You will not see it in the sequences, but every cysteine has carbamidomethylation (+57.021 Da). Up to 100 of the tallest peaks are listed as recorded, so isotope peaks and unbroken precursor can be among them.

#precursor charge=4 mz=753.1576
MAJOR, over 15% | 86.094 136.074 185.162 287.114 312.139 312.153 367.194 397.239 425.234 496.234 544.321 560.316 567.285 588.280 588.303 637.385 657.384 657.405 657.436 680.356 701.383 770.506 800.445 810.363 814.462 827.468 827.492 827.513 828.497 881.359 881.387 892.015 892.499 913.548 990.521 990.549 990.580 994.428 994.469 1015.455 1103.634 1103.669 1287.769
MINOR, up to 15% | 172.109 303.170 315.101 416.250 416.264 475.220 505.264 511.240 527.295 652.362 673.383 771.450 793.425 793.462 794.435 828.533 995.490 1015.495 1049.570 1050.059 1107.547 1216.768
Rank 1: IVPVDIYIPGCPPTAEALLYGILQLQR
Assignment confidence: fairly high, 90%
Mods: only the fixed ones | Monoisotopic mass: 3008.6409 Da | Precursor error: -13.1 ppm | Bond coverage: 12 of 26 | Protein: NADH dehydrogenase [ubiquinone] iron-sulfur protein 7, mitochondrial (NDUFS7, O75251) | Location: 173-199 | Stretches of unproven order: I1-I6, P9-C11, P12-E16, G21-I22, L25-R27
Peak identities: 416.264 y3, 544.321 y4, 657.405 y5, 827.513 y7, 990.580 y8, 1103.669 y9, 1216.768 y10, 1287.769 y11, 892.015 y16^2+, 637.385 b6, 800.445 b7, 913.548 b8, 527.295 y4-17, 185.162 a2, 505.264 int(DIYI), 588.303 int(PVDIY), 86.094 immonium L/I, 136.074 immonium Y

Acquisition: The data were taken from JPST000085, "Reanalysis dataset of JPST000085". The material is from Homo sapiens. The sample: strain: 585A1 induced pluripotent stem cell line; material: cells. Digestion: trypsin. Measured on TripleTOF 5600.